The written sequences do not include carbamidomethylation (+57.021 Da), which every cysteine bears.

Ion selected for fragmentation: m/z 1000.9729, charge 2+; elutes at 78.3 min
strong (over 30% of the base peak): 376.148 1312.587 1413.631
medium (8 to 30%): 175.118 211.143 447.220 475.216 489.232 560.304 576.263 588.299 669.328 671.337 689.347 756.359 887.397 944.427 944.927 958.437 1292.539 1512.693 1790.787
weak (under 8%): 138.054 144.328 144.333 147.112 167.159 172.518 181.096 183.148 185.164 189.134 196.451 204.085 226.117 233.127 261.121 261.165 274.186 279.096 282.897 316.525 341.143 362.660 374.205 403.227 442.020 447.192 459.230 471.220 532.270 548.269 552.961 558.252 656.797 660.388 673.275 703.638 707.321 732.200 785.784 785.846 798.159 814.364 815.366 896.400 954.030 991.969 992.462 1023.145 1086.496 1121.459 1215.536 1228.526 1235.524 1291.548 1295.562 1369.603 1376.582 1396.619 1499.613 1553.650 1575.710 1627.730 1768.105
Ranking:
1. LPYDVTPEQAMSHEEVR [almost certain]
Modifications: none
Molecular formula: C86H133N23O30S
Theoretical neutral mass: 1999.9309 Da
Mass error: +0.2 ppm
Bond coverage: 16 of 16
Taxon: Sparus aurata
Measured neutral mass: 1999.931 Da
Order not fixed by the main ion series: none
Ions assigned: 175.118 [y1]; 183.148 [a2]; 211.143 [b2]; 233.127 [int PY-CO]; 261.121 [int PY]; 274.186 [y2]; 279.096 [int YD]; 374.205 [b3]; 376.148 [int PYD]; 403.227 [y3]; 471.220 [b4-H2O]; 475.216 [int PYDV]; 489.232 [b4]; 532.270 [y4]; 560.304 [a5]; 576.263 [int PYDVT]; 588.299 [b5]; 656.797 [y11²⁺]; 669.328 [y5]; 671.337 [b6-H2O]; 689.347 [b6]; 707.321 [y12²⁺]; 756.359 [y6]; 814.364 [y14²⁺]; 887.397 [y7]; 944.427 [y16²⁺]; 944.927 [y16²⁺+i]; 958.437 [y8]; 991.969 [precursor-H2O²⁺]; 992.462 [precursor-NH3²⁺]; 1086.496 [y9]; 1215.536 [y10]; 1295.562 [y11-NH3]; 1312.587 [y11]; 1396.619 [y12-NH3]; 1413.631 [y12]; 1512.693 [y13]; 1627.730 [y14]; 1790.787 [y15]

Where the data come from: Origin (species): Sparus aurata. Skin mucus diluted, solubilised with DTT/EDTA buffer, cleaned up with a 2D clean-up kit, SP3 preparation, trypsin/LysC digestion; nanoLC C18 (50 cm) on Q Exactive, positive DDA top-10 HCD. Sample conditions: material: skin mucus; treatment: hypoxia. Peptides were produced with trypsin as the protease. MS/MS acquired on Q Exactive.